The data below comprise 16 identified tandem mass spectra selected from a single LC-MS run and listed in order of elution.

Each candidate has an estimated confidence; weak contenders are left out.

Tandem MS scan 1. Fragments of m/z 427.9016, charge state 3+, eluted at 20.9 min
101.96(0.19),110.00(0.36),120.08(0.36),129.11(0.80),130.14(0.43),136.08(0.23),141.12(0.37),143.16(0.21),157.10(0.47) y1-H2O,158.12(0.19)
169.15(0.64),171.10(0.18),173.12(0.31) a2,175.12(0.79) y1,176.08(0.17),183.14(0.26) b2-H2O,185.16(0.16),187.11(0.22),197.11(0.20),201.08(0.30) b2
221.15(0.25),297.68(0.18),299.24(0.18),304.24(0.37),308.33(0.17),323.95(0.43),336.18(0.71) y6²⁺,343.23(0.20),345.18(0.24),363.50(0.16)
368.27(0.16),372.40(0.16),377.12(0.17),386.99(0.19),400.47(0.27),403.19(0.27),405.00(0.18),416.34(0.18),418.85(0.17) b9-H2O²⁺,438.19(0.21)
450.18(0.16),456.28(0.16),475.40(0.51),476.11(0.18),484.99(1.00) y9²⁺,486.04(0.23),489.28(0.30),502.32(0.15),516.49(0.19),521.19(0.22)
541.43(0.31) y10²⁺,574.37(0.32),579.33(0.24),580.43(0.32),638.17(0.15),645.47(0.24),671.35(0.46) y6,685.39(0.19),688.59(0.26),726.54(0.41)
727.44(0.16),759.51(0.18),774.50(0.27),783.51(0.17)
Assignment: VTLPAEGEGPRR
Estimated confidence: good, 90%
Other contenders: none

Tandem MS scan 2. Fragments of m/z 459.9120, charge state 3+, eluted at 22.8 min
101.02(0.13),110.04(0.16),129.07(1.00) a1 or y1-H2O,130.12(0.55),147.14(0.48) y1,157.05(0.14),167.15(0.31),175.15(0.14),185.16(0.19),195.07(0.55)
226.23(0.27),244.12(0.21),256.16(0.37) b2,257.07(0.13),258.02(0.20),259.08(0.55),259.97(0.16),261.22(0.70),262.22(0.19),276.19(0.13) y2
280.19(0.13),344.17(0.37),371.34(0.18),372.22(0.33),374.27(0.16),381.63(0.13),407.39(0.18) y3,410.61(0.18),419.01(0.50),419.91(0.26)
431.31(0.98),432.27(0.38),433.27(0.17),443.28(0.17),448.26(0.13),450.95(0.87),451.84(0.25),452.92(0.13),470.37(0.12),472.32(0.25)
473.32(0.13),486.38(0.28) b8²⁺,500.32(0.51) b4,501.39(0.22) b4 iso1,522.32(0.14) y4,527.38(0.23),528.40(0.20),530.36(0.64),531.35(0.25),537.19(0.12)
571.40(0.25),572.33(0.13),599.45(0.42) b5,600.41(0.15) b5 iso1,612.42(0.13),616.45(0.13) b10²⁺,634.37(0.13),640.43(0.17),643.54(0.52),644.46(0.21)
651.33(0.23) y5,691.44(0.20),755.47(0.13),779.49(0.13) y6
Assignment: RVPFVKEDMEK
Estimated confidence: firm, 99%
Other contenders: none

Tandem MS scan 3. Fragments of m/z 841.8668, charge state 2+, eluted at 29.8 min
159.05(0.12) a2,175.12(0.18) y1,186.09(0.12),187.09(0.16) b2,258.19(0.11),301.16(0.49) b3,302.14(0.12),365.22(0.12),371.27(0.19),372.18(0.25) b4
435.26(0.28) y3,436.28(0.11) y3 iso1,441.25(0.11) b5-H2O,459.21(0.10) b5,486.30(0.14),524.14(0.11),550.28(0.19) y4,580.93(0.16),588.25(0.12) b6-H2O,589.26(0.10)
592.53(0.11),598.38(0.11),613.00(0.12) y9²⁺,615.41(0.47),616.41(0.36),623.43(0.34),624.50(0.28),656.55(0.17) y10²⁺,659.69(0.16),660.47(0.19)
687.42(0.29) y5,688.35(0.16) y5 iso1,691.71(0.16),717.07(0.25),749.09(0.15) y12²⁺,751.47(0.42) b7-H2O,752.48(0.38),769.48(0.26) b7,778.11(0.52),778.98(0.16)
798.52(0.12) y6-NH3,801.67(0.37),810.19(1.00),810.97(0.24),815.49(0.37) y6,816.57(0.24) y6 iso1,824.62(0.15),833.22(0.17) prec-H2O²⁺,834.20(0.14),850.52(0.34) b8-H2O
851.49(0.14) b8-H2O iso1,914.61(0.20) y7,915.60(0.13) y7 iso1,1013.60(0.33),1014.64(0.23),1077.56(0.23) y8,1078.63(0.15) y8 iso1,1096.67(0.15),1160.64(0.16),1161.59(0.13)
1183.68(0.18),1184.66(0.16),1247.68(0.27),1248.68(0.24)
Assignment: DANASM[Oxidation]YVQHDIM[Oxidation]R
Estimated confidence: firm, 99%
Other contenders: none

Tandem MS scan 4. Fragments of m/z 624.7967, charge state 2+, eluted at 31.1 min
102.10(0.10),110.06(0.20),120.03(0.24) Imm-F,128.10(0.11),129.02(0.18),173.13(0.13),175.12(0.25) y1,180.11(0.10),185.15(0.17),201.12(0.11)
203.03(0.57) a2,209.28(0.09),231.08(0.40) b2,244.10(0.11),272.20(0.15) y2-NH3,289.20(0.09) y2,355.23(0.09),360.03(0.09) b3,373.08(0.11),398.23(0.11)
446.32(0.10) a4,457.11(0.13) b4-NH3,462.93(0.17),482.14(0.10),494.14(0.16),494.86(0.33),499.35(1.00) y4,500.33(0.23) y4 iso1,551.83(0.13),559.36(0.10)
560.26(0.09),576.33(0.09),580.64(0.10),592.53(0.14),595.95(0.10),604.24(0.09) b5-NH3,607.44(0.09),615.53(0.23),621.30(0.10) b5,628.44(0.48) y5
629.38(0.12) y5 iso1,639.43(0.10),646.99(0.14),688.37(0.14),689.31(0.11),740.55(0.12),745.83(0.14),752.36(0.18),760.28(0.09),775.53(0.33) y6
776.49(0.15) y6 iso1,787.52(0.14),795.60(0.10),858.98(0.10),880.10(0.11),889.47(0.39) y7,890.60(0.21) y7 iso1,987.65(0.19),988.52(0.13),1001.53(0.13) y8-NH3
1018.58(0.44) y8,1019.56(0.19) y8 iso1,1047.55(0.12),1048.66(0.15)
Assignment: TEENFEPINR
Estimated confidence: firm, 99%
Other contenders: none

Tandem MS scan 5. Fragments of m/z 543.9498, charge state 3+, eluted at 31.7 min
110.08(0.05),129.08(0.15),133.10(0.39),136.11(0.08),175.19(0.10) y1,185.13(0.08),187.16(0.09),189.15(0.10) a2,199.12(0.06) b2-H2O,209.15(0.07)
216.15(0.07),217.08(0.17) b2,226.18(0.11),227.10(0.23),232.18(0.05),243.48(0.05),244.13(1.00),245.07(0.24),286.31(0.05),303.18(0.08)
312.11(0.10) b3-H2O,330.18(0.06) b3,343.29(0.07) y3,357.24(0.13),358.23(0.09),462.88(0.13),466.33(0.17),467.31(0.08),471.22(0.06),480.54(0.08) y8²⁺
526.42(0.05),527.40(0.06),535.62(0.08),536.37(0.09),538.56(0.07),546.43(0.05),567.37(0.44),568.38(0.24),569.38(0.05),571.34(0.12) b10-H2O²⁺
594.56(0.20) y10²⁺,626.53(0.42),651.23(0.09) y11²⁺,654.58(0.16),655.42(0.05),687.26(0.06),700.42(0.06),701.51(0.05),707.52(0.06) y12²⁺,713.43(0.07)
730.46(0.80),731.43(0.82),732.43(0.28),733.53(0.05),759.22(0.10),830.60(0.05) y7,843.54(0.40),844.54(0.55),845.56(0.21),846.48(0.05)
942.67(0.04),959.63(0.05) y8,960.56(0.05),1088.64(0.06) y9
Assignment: SELLVEEEETKPAR
Estimated confidence: good, 90%
Other contenders: none

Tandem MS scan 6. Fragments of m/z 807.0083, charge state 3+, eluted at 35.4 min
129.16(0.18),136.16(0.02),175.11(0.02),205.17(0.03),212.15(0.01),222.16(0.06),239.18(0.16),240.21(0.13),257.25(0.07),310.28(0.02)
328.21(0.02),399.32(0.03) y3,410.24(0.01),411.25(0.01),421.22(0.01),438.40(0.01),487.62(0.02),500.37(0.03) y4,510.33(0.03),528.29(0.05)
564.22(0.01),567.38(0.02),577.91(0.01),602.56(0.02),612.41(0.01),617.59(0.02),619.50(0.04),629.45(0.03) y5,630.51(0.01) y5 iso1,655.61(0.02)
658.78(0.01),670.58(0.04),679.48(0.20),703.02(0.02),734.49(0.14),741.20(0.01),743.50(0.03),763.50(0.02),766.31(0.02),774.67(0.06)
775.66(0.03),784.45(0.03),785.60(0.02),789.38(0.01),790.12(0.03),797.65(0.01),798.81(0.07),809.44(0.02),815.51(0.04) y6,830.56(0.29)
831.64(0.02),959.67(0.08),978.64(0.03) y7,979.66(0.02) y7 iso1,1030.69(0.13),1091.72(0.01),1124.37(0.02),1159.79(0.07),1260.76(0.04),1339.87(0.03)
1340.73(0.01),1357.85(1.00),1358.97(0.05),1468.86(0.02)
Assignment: ATSM[Oxidation]DHGM[Oxidation]QYSSIYWETSHR
Estimated confidence: good, 90%
Other contenders: none

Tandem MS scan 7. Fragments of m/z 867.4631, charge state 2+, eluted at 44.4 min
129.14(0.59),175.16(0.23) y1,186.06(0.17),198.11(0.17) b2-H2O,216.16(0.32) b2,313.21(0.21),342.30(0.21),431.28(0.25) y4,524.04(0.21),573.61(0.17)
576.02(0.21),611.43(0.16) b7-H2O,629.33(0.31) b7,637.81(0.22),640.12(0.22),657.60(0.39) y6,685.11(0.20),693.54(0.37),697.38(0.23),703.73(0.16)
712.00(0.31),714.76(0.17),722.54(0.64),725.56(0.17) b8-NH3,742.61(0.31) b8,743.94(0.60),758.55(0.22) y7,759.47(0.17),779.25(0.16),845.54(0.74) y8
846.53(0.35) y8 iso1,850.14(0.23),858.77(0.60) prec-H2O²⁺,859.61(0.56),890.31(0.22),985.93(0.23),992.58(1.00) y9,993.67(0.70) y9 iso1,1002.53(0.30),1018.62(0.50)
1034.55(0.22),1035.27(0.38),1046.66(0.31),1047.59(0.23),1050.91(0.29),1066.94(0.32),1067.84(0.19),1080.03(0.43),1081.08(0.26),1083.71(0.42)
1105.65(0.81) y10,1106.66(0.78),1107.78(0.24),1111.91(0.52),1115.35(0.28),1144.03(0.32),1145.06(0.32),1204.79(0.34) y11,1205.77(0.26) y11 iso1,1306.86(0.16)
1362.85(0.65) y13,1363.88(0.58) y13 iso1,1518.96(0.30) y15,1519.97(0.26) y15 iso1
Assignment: SKGVGTVLFSTPEGAQR
Estimated confidence: firm, 99%
Other contenders: none

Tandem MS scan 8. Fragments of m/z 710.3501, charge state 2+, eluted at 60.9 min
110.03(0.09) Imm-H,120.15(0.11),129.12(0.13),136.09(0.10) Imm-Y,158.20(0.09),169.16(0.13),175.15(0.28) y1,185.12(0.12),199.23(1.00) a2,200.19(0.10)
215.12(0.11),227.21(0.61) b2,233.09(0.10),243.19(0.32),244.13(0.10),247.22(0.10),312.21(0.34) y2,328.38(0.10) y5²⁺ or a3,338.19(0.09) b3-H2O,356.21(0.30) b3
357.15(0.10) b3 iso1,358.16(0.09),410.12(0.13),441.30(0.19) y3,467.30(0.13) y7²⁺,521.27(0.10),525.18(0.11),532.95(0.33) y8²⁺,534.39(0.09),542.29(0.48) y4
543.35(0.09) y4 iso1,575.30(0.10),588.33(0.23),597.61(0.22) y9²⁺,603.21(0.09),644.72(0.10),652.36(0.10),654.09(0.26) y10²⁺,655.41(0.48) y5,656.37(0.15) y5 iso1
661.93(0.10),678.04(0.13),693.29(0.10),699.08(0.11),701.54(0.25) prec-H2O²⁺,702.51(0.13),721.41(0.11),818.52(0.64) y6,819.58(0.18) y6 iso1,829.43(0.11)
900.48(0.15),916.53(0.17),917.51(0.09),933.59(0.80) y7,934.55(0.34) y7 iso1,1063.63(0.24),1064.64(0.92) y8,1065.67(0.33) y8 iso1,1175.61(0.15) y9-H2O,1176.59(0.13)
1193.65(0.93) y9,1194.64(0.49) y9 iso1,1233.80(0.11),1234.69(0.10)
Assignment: LLEMDYLTEHR
Estimated confidence: firm, 99%
Other contenders: none

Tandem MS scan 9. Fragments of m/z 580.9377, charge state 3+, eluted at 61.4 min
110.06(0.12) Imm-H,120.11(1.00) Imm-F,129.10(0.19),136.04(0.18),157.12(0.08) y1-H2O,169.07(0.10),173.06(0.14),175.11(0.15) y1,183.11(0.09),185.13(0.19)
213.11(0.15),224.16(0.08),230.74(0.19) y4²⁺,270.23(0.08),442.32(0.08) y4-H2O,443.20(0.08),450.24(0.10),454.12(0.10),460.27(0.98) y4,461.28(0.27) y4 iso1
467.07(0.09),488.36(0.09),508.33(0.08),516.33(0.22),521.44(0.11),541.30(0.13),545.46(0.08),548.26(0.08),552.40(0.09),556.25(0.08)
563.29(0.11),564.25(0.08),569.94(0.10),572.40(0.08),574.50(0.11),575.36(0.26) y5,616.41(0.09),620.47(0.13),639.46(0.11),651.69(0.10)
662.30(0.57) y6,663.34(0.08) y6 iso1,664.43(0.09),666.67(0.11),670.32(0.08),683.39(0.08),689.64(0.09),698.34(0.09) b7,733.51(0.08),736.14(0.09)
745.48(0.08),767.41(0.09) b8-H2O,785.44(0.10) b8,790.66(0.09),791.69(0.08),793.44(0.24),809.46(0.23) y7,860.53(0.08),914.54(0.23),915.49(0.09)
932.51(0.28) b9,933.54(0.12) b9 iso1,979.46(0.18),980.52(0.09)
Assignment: GTSHPAFSFFSDPTSR
Estimated confidence: firm, 99%
Other contenders: none

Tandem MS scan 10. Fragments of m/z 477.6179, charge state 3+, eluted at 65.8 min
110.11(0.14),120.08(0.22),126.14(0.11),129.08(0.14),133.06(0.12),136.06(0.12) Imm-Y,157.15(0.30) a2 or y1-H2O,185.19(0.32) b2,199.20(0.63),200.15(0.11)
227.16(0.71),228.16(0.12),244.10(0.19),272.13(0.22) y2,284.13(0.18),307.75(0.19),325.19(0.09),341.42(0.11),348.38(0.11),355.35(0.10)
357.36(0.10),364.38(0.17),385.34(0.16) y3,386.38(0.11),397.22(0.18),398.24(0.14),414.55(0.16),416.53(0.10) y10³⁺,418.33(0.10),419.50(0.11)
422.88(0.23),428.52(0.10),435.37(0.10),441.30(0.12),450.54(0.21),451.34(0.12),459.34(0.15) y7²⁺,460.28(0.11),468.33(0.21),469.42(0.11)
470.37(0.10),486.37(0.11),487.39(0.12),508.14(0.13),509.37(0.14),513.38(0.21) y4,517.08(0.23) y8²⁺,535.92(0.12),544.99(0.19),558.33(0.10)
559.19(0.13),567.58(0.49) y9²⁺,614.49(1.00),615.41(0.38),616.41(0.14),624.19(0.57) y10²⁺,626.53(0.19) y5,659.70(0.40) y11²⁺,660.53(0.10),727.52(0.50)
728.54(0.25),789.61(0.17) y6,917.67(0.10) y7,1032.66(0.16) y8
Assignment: IALTDQYLKIPR
Estimated confidence: firm, 99%
Other contenders: none

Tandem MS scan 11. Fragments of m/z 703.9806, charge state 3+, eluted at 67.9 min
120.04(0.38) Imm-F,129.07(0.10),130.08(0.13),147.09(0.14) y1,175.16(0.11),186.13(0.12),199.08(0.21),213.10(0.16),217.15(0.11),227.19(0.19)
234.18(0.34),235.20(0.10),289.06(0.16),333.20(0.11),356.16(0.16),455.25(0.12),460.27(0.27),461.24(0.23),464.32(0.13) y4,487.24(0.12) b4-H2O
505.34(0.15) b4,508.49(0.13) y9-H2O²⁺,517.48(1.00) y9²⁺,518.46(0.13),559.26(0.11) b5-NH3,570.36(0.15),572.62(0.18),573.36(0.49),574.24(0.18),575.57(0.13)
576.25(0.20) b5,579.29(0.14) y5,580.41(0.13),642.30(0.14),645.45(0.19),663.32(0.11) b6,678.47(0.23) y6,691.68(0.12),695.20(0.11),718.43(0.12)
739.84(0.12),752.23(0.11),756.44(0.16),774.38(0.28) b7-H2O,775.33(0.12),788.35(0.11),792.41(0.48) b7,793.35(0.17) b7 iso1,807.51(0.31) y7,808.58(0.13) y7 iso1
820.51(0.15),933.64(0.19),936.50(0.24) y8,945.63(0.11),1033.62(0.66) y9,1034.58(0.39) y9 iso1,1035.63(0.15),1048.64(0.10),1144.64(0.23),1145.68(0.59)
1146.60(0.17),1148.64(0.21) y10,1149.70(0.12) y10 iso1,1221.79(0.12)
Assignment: C[Carbamidomethyl]QSEASEVADPEEVDAFVK
Estimated confidence: firm, 99%
Other contenders: none

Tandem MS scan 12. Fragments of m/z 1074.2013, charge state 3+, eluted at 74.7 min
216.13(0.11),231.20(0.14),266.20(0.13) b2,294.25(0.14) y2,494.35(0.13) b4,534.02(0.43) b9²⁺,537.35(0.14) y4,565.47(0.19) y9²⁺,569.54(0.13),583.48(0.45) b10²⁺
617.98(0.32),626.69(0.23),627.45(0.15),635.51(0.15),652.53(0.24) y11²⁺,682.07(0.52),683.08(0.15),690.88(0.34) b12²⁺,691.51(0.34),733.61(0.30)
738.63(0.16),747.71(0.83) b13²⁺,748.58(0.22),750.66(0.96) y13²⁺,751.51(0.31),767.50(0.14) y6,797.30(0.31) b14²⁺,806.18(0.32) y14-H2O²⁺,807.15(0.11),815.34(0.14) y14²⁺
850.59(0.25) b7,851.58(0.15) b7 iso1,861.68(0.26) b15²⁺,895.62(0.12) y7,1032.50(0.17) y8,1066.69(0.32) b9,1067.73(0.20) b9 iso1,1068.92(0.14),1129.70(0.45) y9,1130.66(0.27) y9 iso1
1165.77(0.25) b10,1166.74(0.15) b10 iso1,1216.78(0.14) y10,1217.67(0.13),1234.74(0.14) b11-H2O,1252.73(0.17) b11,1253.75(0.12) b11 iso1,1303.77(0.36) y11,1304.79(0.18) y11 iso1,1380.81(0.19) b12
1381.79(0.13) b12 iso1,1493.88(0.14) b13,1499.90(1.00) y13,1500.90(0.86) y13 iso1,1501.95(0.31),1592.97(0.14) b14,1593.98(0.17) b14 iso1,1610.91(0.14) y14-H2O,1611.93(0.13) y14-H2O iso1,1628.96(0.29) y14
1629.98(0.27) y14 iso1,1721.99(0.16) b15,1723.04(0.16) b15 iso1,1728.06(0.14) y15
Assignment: KHLDQEVTDVSQLVEPVSSPHQTEGWFK
Estimated confidence: firm, 99%
Other contenders: none

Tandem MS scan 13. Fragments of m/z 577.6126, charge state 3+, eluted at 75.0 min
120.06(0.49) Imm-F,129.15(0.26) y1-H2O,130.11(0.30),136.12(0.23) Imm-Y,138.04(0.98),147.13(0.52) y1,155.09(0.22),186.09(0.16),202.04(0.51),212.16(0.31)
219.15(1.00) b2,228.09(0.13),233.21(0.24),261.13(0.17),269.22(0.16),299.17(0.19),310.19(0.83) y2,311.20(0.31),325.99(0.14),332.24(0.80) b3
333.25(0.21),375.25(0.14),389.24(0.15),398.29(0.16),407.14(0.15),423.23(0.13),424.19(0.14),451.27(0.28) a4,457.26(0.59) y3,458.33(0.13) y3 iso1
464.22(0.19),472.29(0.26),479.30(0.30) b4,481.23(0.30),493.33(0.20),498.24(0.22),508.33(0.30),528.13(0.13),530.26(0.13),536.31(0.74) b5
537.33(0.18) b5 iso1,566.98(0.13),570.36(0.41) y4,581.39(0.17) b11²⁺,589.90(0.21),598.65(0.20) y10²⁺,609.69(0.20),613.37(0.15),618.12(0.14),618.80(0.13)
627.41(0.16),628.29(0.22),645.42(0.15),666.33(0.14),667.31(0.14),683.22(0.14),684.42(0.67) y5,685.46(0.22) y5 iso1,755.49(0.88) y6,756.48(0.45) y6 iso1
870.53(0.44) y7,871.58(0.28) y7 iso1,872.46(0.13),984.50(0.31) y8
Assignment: AM[Oxidation]LFGPNNDANLFYK
Estimated confidence: firm, 99%
Other contenders: none

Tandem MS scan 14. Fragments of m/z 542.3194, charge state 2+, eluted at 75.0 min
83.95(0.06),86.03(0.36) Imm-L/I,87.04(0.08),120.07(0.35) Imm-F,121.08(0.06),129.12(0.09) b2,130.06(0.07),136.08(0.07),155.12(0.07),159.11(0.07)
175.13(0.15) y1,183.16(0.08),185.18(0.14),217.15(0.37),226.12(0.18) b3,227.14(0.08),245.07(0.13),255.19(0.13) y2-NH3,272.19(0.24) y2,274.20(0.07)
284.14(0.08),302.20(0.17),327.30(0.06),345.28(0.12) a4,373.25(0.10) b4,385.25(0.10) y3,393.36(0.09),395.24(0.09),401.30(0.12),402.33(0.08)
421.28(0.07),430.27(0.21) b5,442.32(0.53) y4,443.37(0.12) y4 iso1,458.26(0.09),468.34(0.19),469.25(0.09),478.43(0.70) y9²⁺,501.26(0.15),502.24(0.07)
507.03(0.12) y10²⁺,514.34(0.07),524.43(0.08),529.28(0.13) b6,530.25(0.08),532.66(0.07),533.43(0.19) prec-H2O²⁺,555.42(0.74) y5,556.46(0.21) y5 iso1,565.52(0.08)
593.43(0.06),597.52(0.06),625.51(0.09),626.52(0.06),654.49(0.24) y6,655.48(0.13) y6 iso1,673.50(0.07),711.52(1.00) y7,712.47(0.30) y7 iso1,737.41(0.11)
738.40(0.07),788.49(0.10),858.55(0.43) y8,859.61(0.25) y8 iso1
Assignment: AGPFGVLGLPR
Estimated confidence: firm, 99%
Other contenders: none

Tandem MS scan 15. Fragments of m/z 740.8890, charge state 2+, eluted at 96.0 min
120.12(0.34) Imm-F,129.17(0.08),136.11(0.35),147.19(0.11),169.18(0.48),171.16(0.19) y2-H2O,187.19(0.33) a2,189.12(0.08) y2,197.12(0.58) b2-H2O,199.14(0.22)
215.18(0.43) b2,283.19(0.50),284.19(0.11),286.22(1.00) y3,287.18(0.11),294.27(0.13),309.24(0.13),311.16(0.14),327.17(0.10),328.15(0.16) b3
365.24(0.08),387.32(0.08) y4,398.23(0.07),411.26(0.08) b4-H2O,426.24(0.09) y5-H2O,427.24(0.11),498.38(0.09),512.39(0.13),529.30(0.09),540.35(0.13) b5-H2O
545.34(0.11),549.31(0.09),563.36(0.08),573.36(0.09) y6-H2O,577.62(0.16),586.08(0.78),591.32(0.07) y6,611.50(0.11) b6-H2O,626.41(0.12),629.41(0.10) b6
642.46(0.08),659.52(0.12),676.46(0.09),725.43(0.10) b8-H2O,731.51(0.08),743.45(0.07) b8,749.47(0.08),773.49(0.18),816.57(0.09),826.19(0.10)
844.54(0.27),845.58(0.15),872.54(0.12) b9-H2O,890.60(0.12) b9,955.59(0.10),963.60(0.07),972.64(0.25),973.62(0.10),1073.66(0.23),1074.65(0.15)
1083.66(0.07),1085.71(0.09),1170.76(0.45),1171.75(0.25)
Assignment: TIITEAGGFFGTPVA
Estimated confidence: firm, 99%
Other contenders: none

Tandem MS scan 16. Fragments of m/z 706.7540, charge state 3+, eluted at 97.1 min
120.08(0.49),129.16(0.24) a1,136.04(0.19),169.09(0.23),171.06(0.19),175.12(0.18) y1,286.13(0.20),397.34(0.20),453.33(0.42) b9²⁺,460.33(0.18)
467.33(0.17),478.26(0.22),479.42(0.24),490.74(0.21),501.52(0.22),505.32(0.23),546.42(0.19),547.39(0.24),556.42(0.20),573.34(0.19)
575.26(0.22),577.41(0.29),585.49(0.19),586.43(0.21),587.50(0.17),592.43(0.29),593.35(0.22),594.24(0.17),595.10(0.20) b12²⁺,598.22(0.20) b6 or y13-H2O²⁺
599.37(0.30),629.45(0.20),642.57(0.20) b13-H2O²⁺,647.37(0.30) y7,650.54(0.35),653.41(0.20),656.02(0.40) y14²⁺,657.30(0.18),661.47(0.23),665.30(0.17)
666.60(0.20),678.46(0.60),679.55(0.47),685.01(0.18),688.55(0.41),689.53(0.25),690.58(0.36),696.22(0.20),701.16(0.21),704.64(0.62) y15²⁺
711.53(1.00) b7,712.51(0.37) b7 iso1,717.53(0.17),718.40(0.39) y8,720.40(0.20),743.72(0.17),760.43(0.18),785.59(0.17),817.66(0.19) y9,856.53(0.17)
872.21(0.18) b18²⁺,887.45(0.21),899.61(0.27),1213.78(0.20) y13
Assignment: RLSAAVLPPPVSLVASALGSGR
Estimated confidence: firm, 98%
Other contenders: none

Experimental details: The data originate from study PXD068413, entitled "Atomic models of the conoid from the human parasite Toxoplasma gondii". Species sampled: Toxoplasma gondii. Enzyme: trypsin. Instrument for these spectra: Orbitrap Eclipse. Expect fragment mass errors of up to 0.5 m/z.